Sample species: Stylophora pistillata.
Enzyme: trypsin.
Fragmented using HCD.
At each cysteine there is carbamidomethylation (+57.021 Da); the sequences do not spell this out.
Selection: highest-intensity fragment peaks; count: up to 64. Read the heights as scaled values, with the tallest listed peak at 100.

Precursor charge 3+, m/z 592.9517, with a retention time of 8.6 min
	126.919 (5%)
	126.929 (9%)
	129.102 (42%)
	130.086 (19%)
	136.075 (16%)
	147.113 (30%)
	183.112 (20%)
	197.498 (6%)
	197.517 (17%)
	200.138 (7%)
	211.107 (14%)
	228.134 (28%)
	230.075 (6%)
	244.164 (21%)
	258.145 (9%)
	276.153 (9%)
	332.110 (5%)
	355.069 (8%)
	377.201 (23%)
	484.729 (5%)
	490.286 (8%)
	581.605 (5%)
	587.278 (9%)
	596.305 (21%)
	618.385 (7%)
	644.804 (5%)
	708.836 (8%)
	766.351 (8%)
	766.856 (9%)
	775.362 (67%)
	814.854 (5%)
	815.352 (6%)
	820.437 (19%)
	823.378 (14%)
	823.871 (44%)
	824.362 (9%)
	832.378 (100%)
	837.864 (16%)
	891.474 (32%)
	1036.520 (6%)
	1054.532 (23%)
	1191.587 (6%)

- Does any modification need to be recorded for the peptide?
  Negative.

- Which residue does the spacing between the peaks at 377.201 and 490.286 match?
  The gap amounts to 113.085; the matching residue is leucine or isoleucine (L/I) at residue mass 113.084.

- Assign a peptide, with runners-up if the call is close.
  1. LNDENHYASDKITEK 99%

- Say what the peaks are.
  y1 at 147.113 | y2 at 276.153 | y3 at 377.201 | y4 at 490.286 | y5 at 618.385 | y7 at 820.437 | y8 at 891.474 | y9 at 1054.532 | y10 at 1191.587 | y10++ at 596.305 | y13++ at 775.362 | y14++ at 832.378 | b2 at 228.134 | y1-H2O at 129.102 | y1-NH3 at 130.086 | y2-H2O at 258.145 | y9-H2O at 1036.520 | y11-NH3++ at 644.804 | y12-H2O++ at 708.836 | y13-H2O++ at 766.351 | y13-NH3++ at 766.856 | y14-H2O++ at 823.378 | y14-NH3++ at 823.871 | b2-NH3 at 211.107 | a2 at 200.138 | precursor-NH3+++ at 587.278 | internal ND at 230.075 | Imm-Y at 136.075